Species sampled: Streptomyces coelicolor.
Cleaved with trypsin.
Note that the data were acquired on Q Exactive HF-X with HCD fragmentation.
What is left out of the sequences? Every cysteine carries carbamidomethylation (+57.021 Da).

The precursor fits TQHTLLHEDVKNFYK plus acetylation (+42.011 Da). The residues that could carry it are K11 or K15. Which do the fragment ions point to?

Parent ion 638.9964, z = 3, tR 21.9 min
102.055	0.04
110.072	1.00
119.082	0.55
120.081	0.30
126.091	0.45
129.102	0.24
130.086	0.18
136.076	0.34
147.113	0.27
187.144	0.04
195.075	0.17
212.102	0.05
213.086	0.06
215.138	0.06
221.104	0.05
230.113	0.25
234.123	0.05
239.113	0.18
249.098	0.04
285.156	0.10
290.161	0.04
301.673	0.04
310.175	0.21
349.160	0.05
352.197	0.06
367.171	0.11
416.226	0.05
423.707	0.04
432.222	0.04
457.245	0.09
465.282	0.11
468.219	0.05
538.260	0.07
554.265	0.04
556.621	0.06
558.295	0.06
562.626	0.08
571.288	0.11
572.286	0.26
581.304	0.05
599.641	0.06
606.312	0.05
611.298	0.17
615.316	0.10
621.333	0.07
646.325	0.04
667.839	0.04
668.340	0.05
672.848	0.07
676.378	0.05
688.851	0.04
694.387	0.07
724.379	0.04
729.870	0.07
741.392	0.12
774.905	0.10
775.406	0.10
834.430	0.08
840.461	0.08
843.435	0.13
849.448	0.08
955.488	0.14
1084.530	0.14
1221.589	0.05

Ion(s) y1 at 147.113, y2 at 310.175 and y4 at 571.288: match for K11, no match for K15. Position of the modification: K11. Written out: TQHTLLHEDVK[+42.0106]NFYK.

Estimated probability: 99%
Assignments:
m/z 102.055: E immonium
m/z 110.072: H immonium
m/z 120.081: F immonium
m/z 126.091: K(ac)-17 immonium
m/z 129.102: y1-18
m/z 130.086: y1-17
m/z 136.076: Y immonium
m/z 147.113: y1
m/z 187.144: int. TL-28
m/z 212.102: b2-18
m/z 213.086: b2-17
m/z 215.138: int. TL
m/z 221.104: int. HT-18
m/z 230.113: b2
m/z 239.113: int. HT
m/z 285.156: int. K[+42.0106]N
m/z 310.175: y2
m/z 349.160: b3-18
m/z 352.197: int. HTL
m/z 367.171: b3
m/z 416.226: b7^2
m/z 432.222: int. K[+42.0106]NF
m/z 457.245: y3
m/z 465.282: int. HTLL
m/z 468.219: b4
m/z 538.260: b9^2
m/z 554.265: y4-17
m/z 562.626: y13^3
m/z 571.288: y4
m/z 581.304: b5
m/z 611.298: y9^2
m/z 667.839: y10^2
m/z 668.340: y10^2 iso1
m/z 672.848: b11^2
m/z 676.378: b6-18
m/z 694.387: b6
m/z 724.379: y11^2
m/z 729.870: b12^2
m/z 741.392: y5
m/z 774.905: y12^2
m/z 775.406: y12^2 iso1
m/z 834.430: y13-18^2
m/z 840.461: y6
m/z 843.435: y13^2
m/z 955.488: y7
m/z 1084.530: y8
m/z 1221.589: y9